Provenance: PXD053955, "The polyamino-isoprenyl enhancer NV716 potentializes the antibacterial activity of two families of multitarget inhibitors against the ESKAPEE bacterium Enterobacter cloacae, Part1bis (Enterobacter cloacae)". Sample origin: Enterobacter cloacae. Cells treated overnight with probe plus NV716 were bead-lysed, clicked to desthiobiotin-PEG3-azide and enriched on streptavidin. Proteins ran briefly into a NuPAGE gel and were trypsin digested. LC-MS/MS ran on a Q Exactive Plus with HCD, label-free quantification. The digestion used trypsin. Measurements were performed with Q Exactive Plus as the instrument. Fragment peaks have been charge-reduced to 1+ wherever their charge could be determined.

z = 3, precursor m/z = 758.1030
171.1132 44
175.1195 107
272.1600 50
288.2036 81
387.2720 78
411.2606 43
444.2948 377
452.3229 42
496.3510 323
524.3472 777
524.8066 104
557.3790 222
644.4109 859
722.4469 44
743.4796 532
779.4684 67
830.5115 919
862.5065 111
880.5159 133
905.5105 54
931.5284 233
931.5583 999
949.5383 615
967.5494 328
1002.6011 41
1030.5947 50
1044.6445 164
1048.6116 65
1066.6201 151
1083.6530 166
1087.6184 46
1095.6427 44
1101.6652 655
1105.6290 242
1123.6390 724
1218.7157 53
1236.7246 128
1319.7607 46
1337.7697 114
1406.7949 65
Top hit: TIM[Carbamidomethyl]LIPTGTSVGLTSVSLGVIR (0.35); else [Carbamidomethyl]-TIMLIPTGTSVGLTSVSLGVIR (0.20); else other (0.45)
Measured neutral mass: 2271.287 Da
Peak assignments, taking the likeliest candidate: 171.1132 [int GL]; 175.1195 [y1]; 272.1600 [int GLT]; 288.2036 [y2]; 387.2720 [y3]; 444.2948 [y4]; 557.3790 [y5]; 644.4109 [y6]; 743.4796 [y7]; 830.5115 [y8]; 931.5583 [y9]; 1044.6445 [y10]; 1083.6530 [y11-H2O]; 1101.6652 [y11]